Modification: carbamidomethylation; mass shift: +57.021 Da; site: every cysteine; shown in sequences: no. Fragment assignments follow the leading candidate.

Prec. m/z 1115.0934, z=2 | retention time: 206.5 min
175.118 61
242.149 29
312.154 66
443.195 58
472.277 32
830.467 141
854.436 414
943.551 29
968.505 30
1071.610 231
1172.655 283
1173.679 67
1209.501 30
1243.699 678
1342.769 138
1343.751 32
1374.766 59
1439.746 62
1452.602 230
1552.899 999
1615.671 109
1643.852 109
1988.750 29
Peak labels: y1 at 175.118 | y7 at 830.467 | y8 at 943.551 | y10 at 1071.610 | y11 at 1172.655 | y12 at 1243.699 | y13 at 1342.769 | y15 at 1552.899 | b3-H2O at 312.154 | b4-H2O at 443.195 | int. GAI at 242.149
Top candidate: EISMSEPLVATGAISQVEVLR
Probability: 0.90
Modified residues: none | Molecular formula: C96H165N25O33S | Calculated monoisotopic mass: 2228.1722 Da | Mass error: +0.0 ppm | Share of listed intensity explained: 69% | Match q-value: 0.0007 | From protein: Membrane fusion protein (MFP) family protein (PP_0166, Q88RG4) | Species: Pseudomonas putida | Precursor neutral mass: 2228.172 Da

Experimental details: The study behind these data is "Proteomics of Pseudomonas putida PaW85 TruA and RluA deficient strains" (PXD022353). This sample is of Pseudomonas putida KT2440 origin. Experimental condition: strain: PaW85 (KT2440 isogenic); material: whole cells; genotype: truA deletion; medium: M9 glucose + casamino acids; time: mid-log phase. The proteins were cleaved with trypsin. Mass spectrometer used: LTQ Orbitrap XL.